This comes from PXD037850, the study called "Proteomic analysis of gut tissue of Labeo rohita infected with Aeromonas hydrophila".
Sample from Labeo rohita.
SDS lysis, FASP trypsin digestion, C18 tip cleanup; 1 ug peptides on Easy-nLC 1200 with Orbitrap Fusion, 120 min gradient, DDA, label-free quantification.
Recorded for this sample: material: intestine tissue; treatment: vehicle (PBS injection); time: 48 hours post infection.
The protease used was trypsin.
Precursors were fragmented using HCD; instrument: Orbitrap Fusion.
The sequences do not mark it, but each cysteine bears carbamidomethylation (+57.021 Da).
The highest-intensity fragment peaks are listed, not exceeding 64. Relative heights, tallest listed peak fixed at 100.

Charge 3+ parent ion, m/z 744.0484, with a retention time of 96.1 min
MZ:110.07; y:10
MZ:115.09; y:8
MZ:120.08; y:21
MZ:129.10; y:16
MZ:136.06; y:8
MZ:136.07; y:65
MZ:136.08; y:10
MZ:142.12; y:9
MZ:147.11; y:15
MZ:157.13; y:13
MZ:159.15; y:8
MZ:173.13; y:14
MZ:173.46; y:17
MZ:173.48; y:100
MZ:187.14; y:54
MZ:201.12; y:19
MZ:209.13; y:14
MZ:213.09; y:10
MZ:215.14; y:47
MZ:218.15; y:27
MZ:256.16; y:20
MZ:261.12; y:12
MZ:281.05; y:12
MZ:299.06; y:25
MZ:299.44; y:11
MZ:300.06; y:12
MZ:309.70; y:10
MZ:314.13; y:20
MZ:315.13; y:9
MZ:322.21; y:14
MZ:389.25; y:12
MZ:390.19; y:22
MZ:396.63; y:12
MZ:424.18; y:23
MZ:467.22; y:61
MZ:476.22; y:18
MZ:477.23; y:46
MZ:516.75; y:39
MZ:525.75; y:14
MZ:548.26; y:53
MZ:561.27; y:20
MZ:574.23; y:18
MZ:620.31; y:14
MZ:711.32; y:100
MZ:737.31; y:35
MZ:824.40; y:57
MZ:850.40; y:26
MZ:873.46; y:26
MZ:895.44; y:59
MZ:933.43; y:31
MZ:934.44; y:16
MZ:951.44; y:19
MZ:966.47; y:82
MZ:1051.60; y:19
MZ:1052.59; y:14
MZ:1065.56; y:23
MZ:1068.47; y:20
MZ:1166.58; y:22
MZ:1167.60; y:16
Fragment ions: 129.10 is y1-H2O; 136.07 is immonium Y; 147.11 is y1; 187.14 is a2; 201.12 is y2-NH3; 213.09 is int(PD); 215.14 is b2; 218.15 is y2; 256.16 is int(AAL); 261.12 is int(PY); 314.13 is int(TPD); 390.19 is y4; 424.18 is int(PYY); 477.23 is y5; 548.26 is y6; 711.32 is y7; 737.31 is int(PDTPYY); 824.40 is y8; 895.44 is y9; 933.43 is b8-H2O; 951.44 is b8; 966.47 is y10; 1065.56 is y11; 1166.58 is y12
Best candidate: LTPDTPYYITVAALYASGDAK, confident
Molecular formula: C103H156N22O33 | Mass error: +1.3 ppm | Share of listed intensity explained: 57% | Backbone bonds with an ion: 13 of 20 | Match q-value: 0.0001 | Protein: Collagen alpha-1(XII) chain (ROHU_008913, A0A498M2L1) | Protein's organism: Labeo rohita | Neutral mass: 2229.123 Da | Order not shown by the fragments: L1-T2, P3-Y8, G18-D19